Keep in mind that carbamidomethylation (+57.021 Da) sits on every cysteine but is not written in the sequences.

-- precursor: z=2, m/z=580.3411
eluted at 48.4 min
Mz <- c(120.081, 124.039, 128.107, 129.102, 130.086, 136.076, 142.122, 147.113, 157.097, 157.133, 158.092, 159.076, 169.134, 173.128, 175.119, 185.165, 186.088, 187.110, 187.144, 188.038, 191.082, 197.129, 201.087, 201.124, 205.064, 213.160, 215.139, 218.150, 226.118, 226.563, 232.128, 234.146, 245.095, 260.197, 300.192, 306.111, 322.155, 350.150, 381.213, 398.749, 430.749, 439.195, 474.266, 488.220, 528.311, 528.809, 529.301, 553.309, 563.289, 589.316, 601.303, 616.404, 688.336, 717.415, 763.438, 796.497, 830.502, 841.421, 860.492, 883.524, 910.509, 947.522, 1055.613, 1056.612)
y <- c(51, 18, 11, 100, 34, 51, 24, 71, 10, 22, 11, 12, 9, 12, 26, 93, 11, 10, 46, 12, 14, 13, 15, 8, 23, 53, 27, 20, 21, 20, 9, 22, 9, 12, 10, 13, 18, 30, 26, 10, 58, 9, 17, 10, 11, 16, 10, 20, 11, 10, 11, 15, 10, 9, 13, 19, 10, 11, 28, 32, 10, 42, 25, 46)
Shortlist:
* IVSPM(ox)SGVILK (firm, 99%)
PTMs: oxidation on M5 | Formula: C52H94N12O15S | Share of listed intensity explained: 44% | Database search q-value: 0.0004 | Protein: Acetyl/propionyl-CoA carboxylase, alpha subunit (Ferpe_1624, H9UDU0) | Location: 77-87 | Taxon: Fervidobacterium pennivorans | Residues whose order the peaks leave open: I1-V2, S6-G7, V8-I9
Fragment annotation: y1-H2O (129.102) | a2 (185.165) | y1 (147.113) | y8^2+ (430.749) | b2 (213.160) | y9 (947.522) | y1-NH3 (130.086) | y9-CH4SO (883.524) | y8 (860.492) | y8-CH4SO (796.497) | y9^2+ (474.266) | y6 (616.404) | y7 (763.438) | y2 (260.197) | int(PM(ox)SGVI) (601.303) | y8-CH4SO^2+ (398.749) | b3 (300.192) | int(PM(ox)SGV) (488.220) | b7 (688.336)
Probably mixed in: ITGM(ox)FNPQLKEELAK, charge 3, m/z 578.97; its peaks: b2 (215.139) | y2 (218.150) | y5 (589.316) | y6 (717.415) | y7 (830.502) | y9 (1055.613)

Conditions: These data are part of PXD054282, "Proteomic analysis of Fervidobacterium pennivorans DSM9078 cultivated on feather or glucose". Source species: Fervidobacterium pennivorans DSM 9078. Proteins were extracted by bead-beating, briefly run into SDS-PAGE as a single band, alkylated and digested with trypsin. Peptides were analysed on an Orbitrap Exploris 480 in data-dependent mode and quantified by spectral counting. Conditions of this sample: strain: DSM 9078; genome: CP003260. Proteins were cut into peptides with trypsin. Instrument = Orbitrap Exploris 480.